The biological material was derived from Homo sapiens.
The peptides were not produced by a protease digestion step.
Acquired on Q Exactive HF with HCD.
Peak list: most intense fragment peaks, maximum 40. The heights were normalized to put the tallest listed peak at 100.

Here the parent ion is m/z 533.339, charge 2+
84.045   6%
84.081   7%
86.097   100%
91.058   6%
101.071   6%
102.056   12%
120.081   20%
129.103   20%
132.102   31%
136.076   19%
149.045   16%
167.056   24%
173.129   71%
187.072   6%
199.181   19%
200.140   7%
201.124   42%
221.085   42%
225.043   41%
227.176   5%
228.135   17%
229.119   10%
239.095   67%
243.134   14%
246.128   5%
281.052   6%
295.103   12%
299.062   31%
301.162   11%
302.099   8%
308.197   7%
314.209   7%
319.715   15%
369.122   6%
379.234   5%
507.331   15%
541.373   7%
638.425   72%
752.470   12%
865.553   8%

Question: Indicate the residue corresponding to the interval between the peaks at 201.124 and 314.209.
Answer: The two peaks differ by 113.085; this matches leucine or isoleucine (L/I), residue mass 113.084.

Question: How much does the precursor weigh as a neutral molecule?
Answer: That works out to 1064.663 Da: (m/z − 1.00728) × 2.

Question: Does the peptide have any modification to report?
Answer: No reportable modification.

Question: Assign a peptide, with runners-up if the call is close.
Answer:
  SIINPPIAKI, probability 99%

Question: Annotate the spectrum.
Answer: y(1) +I (132.102) | y(5) (541.373) | y(6) +P (638.425) | y(6)(2+) (319.715) | y(7) +N (752.470) | y(8) +I (865.553) | b(2) +SI (201.124) | b(3) +I (314.209) | a(2) (173.129) | II-CO internal (199.181) | AK internal (200.140) | II internal (227.176) | IN internal (228.135) | PPI internal (308.197) | PPIA internal (379.234) | PPIAK internal (507.331) | imm K-NH3 (84.081) | imm L/I (86.097)

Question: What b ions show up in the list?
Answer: b2 and b3.

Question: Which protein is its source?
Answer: Ribosome-releasing factor 2, mitochondrial (GFM2, Q969S9), residues 61 to 70.